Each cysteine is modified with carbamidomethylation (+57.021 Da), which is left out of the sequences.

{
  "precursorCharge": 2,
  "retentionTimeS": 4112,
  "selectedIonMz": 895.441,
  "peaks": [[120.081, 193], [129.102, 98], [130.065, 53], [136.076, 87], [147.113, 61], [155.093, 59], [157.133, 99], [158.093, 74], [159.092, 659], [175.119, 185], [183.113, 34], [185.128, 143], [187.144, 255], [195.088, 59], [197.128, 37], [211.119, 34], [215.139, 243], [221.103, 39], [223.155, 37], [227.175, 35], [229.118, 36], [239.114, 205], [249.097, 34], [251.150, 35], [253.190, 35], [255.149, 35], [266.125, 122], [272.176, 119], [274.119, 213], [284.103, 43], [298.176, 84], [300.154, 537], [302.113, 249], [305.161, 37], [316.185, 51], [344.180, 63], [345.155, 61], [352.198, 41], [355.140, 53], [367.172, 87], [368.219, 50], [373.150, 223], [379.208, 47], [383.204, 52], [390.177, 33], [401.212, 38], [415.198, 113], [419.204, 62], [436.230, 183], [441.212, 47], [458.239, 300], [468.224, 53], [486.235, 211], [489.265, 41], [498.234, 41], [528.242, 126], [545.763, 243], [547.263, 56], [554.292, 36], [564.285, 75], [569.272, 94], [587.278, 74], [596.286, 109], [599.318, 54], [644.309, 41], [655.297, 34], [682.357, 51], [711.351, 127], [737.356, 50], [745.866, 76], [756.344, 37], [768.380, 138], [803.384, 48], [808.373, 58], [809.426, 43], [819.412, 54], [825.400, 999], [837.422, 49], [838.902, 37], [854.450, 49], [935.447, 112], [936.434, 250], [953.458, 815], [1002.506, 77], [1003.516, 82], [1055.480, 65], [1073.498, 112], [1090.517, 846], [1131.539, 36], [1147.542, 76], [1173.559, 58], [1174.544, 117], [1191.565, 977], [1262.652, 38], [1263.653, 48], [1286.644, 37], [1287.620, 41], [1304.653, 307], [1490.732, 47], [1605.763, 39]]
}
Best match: IADWLTHQGGFQGGFR, probability 99%
PTMs: none | Elemental formula: C82H116N24O22 | Calculated mass: 1788.8696 Da | Explained intensity: 82% | Bonds covered: 14 of 15 | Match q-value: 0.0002 | Neutral mass: 1788.867 Da | Order taken from the database: G14-F15
Marked peaks:
825.400,y8
1191.565,y11
1090.517,y10
953.458,y9
159.092,imm W
300.154,b3
1304.653,y12
458.239,a4
187.144,internal LT-CO
936.434,y9-NH3
302.113,internal DW
545.763,y10++
215.139,internal LT
373.150,internal ADW
274.119,internal DW-CO
486.235,b4
239.114,internal TH
120.081,imm F
175.119,y1
436.230,y4
185.128,b2
768.380,y7
711.351,y6
266.125,internal HQ
1174.544,y11-NH3
415.198,internal DWL
1073.498,y10-NH3
596.286,y11++
157.133,a2
367.172,internal THQ
745.866,y13++
564.285,y5
158.093,y1-NH3
587.278,y11-H2O++
419.204,y4-NH3
1173.559,y11-H2O
547.263,y5-NH3
819.412,b7-H2O
599.318,b5
468.224,b4-H2O
682.357,b6-H2O
737.356,y13-NH3++
837.422,b7
803.384,y14++
379.208,y3
1490.732,y13
809.426,a7
352.198,internal LTH
644.309,y12-NH3++
1287.620,y12-NH3
221.103,internal TH-H2O
1605.763,y14
838.902,y15++
197.128,internal LT-H2O
1286.644,y12-H2O
305.161,y2-NH3
211.119,internal TH-CO
390.177,internal QGGF

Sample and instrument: Digestion enzyme: trypsin. MS used: Q Exactive.